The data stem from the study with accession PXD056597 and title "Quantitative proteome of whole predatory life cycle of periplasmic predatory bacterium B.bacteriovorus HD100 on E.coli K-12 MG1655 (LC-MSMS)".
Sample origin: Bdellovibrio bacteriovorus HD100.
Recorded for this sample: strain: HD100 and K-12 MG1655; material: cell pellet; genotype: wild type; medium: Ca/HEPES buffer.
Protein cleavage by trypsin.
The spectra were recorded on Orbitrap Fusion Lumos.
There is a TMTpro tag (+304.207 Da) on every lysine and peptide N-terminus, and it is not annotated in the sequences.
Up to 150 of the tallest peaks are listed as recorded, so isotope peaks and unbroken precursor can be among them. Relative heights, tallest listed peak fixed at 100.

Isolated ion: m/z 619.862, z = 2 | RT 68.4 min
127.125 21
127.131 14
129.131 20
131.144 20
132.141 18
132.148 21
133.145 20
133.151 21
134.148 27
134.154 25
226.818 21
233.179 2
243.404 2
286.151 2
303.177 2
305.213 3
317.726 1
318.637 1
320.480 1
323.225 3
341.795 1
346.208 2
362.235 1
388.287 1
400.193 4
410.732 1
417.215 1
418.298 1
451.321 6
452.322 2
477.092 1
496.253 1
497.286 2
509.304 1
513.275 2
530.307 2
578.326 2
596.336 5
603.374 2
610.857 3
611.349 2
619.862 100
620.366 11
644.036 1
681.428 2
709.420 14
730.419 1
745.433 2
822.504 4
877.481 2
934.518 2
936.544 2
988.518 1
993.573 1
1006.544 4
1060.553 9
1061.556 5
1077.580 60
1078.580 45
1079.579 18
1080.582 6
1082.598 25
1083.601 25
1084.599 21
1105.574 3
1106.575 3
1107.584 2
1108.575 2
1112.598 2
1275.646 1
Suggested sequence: GFSLLNGAR (99%)
Mods: only the fixed ones
Calculated monoisotopic mass: 1237.7104 Da
Bond coverage: 7 of 8
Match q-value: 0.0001
Organism: Bdellovibrio bacteriovorus
Observed mass: 1237.709 Da
Order not shown by the fragments: A8-R9
Identified fragments: [(127.125, "reporter ion"), (127.131, "reporter ion"), (129.131, "reporter ion"), (131.144, "reporter ion"), (132.141, "reporter ion"), (132.148, "reporter ion"), (133.145, "reporter ion"), (133.151, "reporter ion"), (134.148, "reporter ion"), (134.154, "reporter ion"), (286.151, "y(3)-NH3"), (303.177, "y(3)"), (305.213, "intact tag"), (362.235, "b(1)"), (400.193, "y(4)-NH3"), (417.215, "y(4)"), (509.304, "b(2)"), (513.275, "y(5)-NH3"), (530.307, "y(5)"), (578.326, "b(3)-H2O"), (596.336, "b(3)"), (610.857, "precursor-H2O(2+)"), (611.349, "precursor-NH3(2+)"), (619.862, "precursor(2+)"), (620.366, "precursor(2+) M+1"), (681.428, "a(4)"), (709.420, "b(4)"), (730.419, "y(7)"), (822.504, "b(5)"), (877.481, "y(8)"), (936.544, "b(6)"), (993.573, "b(7)")]